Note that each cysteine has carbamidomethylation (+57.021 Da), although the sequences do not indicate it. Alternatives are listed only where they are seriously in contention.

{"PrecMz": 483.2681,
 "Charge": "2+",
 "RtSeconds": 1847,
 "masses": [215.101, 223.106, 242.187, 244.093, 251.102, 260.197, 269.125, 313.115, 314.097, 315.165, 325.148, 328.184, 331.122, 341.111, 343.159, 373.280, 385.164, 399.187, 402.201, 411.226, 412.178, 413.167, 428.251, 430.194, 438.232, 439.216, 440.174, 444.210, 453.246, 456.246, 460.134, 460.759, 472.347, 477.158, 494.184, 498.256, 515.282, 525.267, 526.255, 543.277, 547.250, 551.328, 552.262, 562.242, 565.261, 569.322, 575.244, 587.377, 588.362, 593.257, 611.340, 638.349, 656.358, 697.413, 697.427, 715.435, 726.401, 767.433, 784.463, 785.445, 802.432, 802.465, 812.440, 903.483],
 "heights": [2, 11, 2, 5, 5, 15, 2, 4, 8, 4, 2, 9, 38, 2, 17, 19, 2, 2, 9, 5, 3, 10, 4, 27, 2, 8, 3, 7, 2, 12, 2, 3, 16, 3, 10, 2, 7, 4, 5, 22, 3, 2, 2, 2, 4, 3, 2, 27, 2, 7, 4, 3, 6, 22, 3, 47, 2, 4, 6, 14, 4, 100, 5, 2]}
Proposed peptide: YSQDVILK
Match confidence: 99%
Mods: none
Formula: C44H72N10O14
Theoretical neutral mass: 964.5229 Da
Share of listed intensity explained: 69%
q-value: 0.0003
Precursor neutral mass: 964.522 Da
Order taken from the database: L7-K8
Interpreted peaks: 215.101: internal DV | 223.106: a2+ | 242.187: y2-H2O+ | 244.093: internal QD | 251.102: b2+ | 260.197: y2+ | 313.115: internal SQD-H2O | 328.184: internal DVI | 331.122: internal SQD | 343.159: internal QDV | 373.280: y3+ | 430.194: internal SQDV | 456.246: internal QDVI | 472.347: y4+ | 477.158: b4-NH3+ | 494.184: b4+ | 565.261: a5+ | 575.244: b5-H2O+ | 587.377: y5+ | 593.257: b5+ | 697.427: y6-H2O+ | 715.435: y6+ | 784.463: y7-H2O+ | 785.445: y7-NH3+ | 802.465: y7+

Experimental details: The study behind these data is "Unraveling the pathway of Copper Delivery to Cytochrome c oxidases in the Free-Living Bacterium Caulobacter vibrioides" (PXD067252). The sample under study is from Caulobacter vibrioides NA1000. Recorded for this sample: strain: NA1000; material: whole cells. The protease used was trypsin. Source instrument: timsTOF Pro.